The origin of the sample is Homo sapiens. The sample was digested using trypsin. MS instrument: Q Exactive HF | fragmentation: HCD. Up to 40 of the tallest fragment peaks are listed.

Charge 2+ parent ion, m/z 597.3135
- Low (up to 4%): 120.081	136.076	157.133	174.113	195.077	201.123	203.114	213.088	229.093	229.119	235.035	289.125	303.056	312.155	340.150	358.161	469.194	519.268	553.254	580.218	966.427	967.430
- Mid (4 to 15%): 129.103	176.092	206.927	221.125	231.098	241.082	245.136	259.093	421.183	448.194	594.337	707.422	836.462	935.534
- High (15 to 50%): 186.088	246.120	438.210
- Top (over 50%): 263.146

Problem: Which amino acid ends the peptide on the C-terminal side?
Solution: Lysine, written K.

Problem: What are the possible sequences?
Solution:
- EEVEIYRQK	0.99

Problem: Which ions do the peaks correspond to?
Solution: 129.103 = y1-H2O, 259.093 = b2, 594.337 = y4, 836.462 = y6, 935.534 = y7, 707.422 = y5, 231.098 = a2, 241.082 = b2-H2O, 340.150 = b3-H2O, 136.076 = immonium Y, 358.161 = b3, 469.194 = b4-H2O

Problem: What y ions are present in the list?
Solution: y4, y5, y6 and y7.

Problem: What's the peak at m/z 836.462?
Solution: m/z 836.462 is assigned as y6, that is, the last 6 residues (EIYRQK), charge 1+.

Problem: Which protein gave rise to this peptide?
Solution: Apolipoprotein A-I (APOA1, P15497, Bos taurus), residues 133 to 141.

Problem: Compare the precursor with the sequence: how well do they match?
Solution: The calculated m/z comes out at 597.3117, for an error of +3.1 ppm.